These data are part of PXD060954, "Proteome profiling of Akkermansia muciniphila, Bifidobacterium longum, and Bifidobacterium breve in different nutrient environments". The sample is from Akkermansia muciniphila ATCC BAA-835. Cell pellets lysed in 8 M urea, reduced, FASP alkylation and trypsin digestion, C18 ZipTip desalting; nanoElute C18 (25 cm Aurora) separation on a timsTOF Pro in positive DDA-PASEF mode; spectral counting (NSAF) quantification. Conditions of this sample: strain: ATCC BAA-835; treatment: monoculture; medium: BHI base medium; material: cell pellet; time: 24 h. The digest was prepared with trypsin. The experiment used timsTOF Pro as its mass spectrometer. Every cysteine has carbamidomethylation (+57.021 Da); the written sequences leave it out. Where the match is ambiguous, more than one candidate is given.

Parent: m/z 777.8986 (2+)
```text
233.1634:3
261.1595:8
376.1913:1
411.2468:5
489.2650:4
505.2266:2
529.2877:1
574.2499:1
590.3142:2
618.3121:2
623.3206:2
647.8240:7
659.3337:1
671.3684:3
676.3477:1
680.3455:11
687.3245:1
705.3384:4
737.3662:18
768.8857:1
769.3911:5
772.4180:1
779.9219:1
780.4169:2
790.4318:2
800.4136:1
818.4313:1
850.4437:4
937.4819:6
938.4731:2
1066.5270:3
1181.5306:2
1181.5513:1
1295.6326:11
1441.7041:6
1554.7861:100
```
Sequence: LFLDESLGGPDHVR
Probability: 0.99
Formula: C69H107N19O22
Intensity explained: 87%
Species: Akkermansia muciniphila
Residues whose order the peaks leave open: P10-D11, H12-R14
Peak labels: y(3) 411.2468, y(5) 623.3206, y(6) 680.3455, y(7) 737.3662, y(8) 850.4437, y(9) 937.4819, y(10) 1066.5270, y(11) 1181.5513, y(12)++ 647.8240, y(13) 1441.7041, b(2) 261.1595, b(4) 489.2650, b(5) 618.3121, b(6) 705.3384, b(7) 818.4313, b(6)-H2O 687.3245, b(7)-H2O 800.4136, a(2) 233.1634, a(5) 590.3142, a(7) 790.4318, precursor-H2O++ 768.8857, precursor-NH3++ 769.3911, precursor 1554.7861, FLDE internal 505.2266